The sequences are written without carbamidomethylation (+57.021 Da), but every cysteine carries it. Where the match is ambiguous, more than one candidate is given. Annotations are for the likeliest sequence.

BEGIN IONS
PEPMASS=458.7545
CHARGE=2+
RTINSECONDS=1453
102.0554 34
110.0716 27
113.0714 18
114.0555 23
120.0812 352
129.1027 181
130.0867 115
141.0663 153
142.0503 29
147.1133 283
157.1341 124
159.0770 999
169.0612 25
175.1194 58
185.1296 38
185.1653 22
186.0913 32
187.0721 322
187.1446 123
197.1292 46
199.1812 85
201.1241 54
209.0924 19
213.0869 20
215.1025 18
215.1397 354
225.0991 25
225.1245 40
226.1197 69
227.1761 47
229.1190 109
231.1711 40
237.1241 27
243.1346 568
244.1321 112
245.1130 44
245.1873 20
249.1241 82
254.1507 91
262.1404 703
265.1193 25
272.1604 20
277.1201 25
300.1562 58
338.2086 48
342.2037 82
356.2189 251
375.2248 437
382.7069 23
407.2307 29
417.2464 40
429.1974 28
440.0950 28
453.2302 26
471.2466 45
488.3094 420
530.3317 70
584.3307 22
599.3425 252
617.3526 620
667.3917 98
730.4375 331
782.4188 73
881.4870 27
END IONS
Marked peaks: 102.06 imm. E, 129.10 y1-18, 130.09 y1-17, 147.11 y1, 157.13 internal-AI-28, 159.08 a2, 169.06 b2-18, 185.13 internal-AI, 187.07 b2, 199.18 internal-LL-28, 201.12 internal-LD-28, 215.14 internal-IE-28, 225.12 internal-IE-18, 227.18 internal-LL, 229.12 internal-LD, 243.13 internal-IE, 244.13 y2-18, 245.11 y2-17, 262.14 y2, 272.16 a3, 300.16 b3, 338.21 internal-IEL-18, 342.20 internal-LLD, 356.22 internal-IEL, 375.22 y3, 429.20 b4, 471.25 internal-ELLD, 488.31 y4, 599.34 y5-18, 617.35 y5, 730.44 y6
Candidate peptides:
1. DAIELLDK 0.99
Modified residues: none | Monoisotopic mass: 915.4913 Da | Mass error: +3.4 ppm | Matched intensity: 79% | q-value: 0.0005 | Observed mass: 915.494 Da | Order taken from the database: D1-A2

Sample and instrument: The sample derives from Arabidopsis thaliana. Experimental condition: strain: T87 cell line; material: cultured cells; genotype: stably expressing 3xFLAG-10xHis-NRPE1 and GFP; extract: anti-FLAG affinity purified Pol V complex; medium: JPL3 medium. The peptides come from proteins digested with trypsin. Measured on Q Exactive (HCD).